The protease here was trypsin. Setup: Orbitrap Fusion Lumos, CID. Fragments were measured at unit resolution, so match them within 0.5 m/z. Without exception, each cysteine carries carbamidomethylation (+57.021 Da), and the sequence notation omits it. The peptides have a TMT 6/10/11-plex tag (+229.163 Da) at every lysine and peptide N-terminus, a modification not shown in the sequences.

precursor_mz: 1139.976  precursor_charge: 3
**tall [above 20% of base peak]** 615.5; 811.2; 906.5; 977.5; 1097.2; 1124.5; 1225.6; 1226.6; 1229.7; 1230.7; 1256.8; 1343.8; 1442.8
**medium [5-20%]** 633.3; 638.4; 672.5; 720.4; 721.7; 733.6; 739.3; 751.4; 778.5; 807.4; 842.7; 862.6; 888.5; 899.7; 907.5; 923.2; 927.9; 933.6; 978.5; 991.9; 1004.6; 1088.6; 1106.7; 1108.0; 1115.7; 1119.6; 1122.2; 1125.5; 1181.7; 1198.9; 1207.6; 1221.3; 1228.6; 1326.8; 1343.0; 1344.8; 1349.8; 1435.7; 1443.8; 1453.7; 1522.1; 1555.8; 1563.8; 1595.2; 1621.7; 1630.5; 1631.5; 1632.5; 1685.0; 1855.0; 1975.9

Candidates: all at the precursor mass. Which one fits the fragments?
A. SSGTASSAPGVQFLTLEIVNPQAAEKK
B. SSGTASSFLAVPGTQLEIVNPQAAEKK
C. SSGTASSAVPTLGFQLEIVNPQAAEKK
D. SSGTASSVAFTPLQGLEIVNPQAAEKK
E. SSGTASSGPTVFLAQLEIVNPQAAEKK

D = SSGTASSVAFTPLQGLEIVNPQAAEKK. Count the b and y ions that match: 21 for A, 21 for B, 24 for C, 33 for D and 21 for E.

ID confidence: 99%
Matched peaks:
y2: 733.6
y3: 862.6
y4: 933.6
y5: 1004.6
y7: 1229.7
y7(2+): 615.5
y8: 1343.8
y8(2+): 672.5
y9: 1442.8
y10: 1555.8
y10(2+): 778.5
y11: 1685.0
y12(2+): 899.7
y13: 1855.0
y13(2+): 927.9
y14(2+): 991.9
y16(2+): 1097.2
y18(2+): 1221.3
y19(2+): 1256.8
y21(2+): 1349.8
b5: 633.3
b6: 720.4
b7: 807.4
b8: 906.5
b9: 977.5
b10: 1124.5
b11: 1225.6
b13: 1435.7
b14: 1563.8
b15(2+): 811.2
b18: 1975.9
b25(2+): 1343.0
b26(2+): 1522.1
y6-NH3: 1115.7
y8-NH3: 1326.8
b8-H2O: 888.5
b10-H2O: 1106.7
b17-H2O(2+) or y22-H2O(3+): 923.2
b11-H2O or b22(2+): 1207.6
b8 iso1: 907.5
b9 iso1: 978.5
b10 iso1: 1125.5
b11 iso1: 1226.6
y7 iso1: 1230.7
y8 iso1: 1344.8
y9 iso1: 1443.8